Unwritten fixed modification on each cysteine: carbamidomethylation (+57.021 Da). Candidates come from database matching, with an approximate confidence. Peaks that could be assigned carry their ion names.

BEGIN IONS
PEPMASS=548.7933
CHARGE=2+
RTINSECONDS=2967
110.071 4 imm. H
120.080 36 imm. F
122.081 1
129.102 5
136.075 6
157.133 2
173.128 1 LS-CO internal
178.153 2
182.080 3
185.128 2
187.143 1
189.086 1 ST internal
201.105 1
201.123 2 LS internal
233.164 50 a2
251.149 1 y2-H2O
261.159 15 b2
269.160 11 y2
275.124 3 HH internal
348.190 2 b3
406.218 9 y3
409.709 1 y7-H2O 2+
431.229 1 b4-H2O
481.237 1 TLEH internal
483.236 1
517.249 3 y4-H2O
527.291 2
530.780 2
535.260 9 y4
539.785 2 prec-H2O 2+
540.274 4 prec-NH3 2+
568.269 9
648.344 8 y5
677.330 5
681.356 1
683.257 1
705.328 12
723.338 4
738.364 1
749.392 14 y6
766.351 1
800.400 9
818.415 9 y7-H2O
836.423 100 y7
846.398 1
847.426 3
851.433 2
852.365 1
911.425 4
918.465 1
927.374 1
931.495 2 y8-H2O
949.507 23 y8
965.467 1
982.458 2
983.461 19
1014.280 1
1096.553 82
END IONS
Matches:
- FLSTLEHHL - 99%
Modifications: none; Chemical formula: C51H77N13O14; Calculated mass: 1095.5713 Da; Precursor error: +0.7 ppm; Bonds covered: 7 of 8; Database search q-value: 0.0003; Protein match: BOS complex subunit NCLN (NCLN, Q969V3)

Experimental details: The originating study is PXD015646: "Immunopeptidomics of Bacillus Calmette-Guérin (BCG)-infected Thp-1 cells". Experimental condition: organism: Homo sapiens infected with Mycobacterium bovis BCG; strain: THP-1; material: macrophage-like cells (PMA-differentiated); treatment: infection with BCG-GFP; extract: HLA class I-bound peptides (W6/32 immunoprecipitation); fraction: pooled odd HPLC fractions. The peptides were measured without protease digestion. Mass spectrometer used: Orbitrap Fusion Lumos.